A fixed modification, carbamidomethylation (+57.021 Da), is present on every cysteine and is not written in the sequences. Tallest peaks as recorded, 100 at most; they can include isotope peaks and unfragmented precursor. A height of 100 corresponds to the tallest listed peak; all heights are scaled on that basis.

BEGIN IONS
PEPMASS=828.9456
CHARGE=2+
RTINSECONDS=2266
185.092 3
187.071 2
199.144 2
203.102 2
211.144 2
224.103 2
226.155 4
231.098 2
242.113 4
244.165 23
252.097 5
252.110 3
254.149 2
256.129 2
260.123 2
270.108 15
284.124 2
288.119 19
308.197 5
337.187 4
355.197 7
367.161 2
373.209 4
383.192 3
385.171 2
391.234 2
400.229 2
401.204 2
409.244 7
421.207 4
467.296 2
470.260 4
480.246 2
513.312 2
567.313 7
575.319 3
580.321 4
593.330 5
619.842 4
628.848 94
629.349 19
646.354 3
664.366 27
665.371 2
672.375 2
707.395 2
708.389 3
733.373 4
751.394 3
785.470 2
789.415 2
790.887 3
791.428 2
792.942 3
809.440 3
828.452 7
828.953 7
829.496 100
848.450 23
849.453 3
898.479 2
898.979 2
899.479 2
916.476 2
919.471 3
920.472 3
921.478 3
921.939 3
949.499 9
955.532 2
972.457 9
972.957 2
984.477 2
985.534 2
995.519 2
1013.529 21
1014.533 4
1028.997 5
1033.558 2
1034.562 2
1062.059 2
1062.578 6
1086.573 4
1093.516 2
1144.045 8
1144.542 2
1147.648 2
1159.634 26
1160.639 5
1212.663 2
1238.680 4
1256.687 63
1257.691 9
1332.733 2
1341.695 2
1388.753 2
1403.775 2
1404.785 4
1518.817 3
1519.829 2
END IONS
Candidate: EGTLPPLTPSPPPEPK
Estimated confidence: 99%
Elemental formula: C76H121N17O24 | Monoisotopic mass: 1655.8770 Da | Error: -0.2 ppm | Matched intensity: 60% | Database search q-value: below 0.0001 | Species: Chaetomium thermophilum | Observed mass: 1655.877 Da | Residues the ladder does not order: E1-G2, P15-K16
Fragment assignments: 244.165 is y2; 373.209 is y3; 470.260 is y4; 567.313 is y5; 664.366 is y6; 751.394 is y7; 848.450 is y8; 949.499 is y9; 1062.578 is y10; 1159.634 is y11; 580.321 is y11++; 1256.687 is y12; 628.848 is y12++; 187.071 is b2; 288.119 is b3; 401.204 is b4; 708.389 is b7; 809.440 is b8; 226.155 is y2-H2O; 355.197 is y3-H2O; 646.354 is y6-H2O; 1238.680 is y12-H2O; 619.842 is y12-H2O++; 270.108 is b3-H2O; 383.192 is b4-H2O; 480.246 is b5-H2O; 791.428 is b8-H2O; 260.123 is a3; 185.092 is internal PS; 211.144 is internal LP; 308.197 is internal LPP; 409.244 is internal TLPP; 421.207 is internal PPPE; 593.330 is internal PPLTPS; 629.349 is y12++ M+1; 665.371 is y6 M+1; 849.453 is y8 M+1; 1160.639 is y11 M+1; 1257.691 is y12 M+1

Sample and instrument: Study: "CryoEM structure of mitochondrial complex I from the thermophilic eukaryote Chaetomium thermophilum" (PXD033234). Organism of origin: Thermochaetoides thermophila. Conditions of this sample: material: purified mitochondrial complex I. Enzyme: trypsin. Recorded with HCD fragmentation (instrument: Orbitrap Fusion Lumos).